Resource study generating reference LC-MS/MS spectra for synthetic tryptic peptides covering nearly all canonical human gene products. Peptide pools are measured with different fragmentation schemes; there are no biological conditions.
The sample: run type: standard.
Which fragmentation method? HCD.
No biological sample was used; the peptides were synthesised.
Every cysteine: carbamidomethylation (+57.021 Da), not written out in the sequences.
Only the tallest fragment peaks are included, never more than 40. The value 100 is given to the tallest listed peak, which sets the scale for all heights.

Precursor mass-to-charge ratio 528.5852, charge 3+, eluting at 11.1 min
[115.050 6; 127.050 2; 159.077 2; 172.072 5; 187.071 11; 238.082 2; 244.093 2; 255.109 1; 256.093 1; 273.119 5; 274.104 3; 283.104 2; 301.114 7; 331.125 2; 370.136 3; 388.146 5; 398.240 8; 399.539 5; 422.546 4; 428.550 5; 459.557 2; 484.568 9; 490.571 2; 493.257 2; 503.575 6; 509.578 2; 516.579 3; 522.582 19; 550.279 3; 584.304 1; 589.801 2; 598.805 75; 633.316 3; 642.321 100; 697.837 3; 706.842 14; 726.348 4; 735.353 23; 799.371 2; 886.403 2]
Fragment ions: 115.050 is b2, 159.077 is GT internal, 172.072 is b3, 187.071 is GE internal, 244.093 is GGE internal, 256.093 is GES-H2O internal, 273.119 is a4, 274.104 is GES internal, 283.104 is b4-H2O, 301.114 is b4, 331.125 is GGES internal, 370.136 is b5-H2O, 388.146 is b5, 398.240 is y4, 490.571 is y15^3, 493.257 is y10^2, 509.578 is y16^3, 522.582 is precursor-H2O^3, 550.279 is y11^2, 584.304 is y6, 589.801 is y12-H2O^2, 598.805 is y12^2, 633.316 is y13-H2O^2, 642.321 is y13^2, 697.837 is y14-H2O^2, 706.842 is y14^2, 726.348 is y15-H2O^2, 735.353 is y15^2
First choice: GGGESPNSRGTGEPGPK
Confidence: high
Modified residues: none; Chemical formula: C63H102N22O26; Calculated monoisotopic mass: 1582.7336 Da; Intensity explained: 88%; Bonds covered: 9 of 16; Order not fixed by the main ion series: S8-T11, G12-E13, P14-K17